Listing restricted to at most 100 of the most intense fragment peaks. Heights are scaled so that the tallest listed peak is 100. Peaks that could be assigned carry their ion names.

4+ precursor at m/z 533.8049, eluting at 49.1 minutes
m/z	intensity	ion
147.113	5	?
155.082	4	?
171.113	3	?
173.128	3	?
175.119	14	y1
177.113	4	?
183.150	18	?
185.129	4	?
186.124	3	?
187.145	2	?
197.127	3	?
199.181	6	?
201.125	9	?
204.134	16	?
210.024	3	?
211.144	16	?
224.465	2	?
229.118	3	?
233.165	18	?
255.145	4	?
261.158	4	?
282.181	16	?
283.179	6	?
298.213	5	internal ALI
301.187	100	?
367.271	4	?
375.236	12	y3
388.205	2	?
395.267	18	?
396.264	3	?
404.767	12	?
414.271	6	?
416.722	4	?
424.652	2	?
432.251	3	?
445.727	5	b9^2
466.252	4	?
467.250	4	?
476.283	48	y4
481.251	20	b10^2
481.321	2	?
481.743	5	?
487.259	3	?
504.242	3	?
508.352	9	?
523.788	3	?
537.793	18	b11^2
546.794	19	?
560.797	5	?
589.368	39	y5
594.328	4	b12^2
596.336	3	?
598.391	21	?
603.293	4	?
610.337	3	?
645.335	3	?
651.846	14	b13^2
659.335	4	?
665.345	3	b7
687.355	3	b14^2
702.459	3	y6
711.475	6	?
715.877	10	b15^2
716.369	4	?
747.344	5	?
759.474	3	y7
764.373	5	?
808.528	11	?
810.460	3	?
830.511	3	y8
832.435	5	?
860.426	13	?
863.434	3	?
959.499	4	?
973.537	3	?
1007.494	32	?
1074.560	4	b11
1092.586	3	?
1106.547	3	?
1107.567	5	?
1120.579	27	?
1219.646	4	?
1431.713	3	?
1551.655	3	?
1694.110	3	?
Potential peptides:
1) KAGVDHGPQALIDAGLLTSLR [0.99]
Mods: none; Monoisotopic mass: 2131.1750 Da; Error: +7.3 ppm; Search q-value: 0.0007; Neutral mass: 2131.190 Da; Order taken from the database: K1-G7, P8-Q9, S19-L20

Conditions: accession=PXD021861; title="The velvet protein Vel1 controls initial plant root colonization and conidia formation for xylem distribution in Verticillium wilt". The biological material was derived from Verticillium dahliae JR2. Mycelium grown 72 h in potato dextrose medium; lysate GFP-Trap pull-down, glycine elution, chloroform-methanol precipitation, RapiGest, trypsin digestion, StageTip cleanup; nanoLC on PepMap C18 50 cm column, Q Exactive HF, HCD, label-free quantification. Enzyme used for proteolysis: trypsin. The peptide ions were fragmented by HCD; the mass spectrometer was Q Exactive HF.